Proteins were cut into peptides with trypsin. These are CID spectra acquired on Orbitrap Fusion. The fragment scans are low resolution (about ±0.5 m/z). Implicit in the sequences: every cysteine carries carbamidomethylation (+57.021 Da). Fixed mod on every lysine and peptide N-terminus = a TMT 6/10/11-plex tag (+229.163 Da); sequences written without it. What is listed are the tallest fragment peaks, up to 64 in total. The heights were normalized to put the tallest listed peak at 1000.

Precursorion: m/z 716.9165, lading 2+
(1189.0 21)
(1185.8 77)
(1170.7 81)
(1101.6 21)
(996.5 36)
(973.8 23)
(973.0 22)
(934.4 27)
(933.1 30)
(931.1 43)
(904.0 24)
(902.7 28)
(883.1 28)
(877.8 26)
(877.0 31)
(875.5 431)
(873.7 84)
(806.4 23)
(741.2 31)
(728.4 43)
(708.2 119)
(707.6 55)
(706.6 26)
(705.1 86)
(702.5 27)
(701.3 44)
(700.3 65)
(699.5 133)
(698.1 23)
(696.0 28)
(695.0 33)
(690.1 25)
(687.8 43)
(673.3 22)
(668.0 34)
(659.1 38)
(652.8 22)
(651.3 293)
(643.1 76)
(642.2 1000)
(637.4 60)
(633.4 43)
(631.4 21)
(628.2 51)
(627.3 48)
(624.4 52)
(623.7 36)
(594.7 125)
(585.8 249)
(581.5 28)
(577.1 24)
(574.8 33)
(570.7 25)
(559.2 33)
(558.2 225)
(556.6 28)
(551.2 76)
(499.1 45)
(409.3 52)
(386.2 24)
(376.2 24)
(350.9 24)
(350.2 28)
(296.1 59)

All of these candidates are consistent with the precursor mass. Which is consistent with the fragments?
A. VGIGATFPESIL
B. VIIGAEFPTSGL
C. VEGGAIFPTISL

Answer: A (VGIGATFPESIL). Count the b and y ions that match: 14 for A, 0 for B and 3 for C.

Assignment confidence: 99%
What each peak is: 875.5 = b7, 558.2 = y5, 705.1 = y6, 1170.7 = b10-H2O, 627.3 = b5, 499.1 = b3, 728.4 = b6, 559.2 = y5 isotope, 934.4 = y9, 386.2 = b2, 806.4 = y7, 1101.6 = b9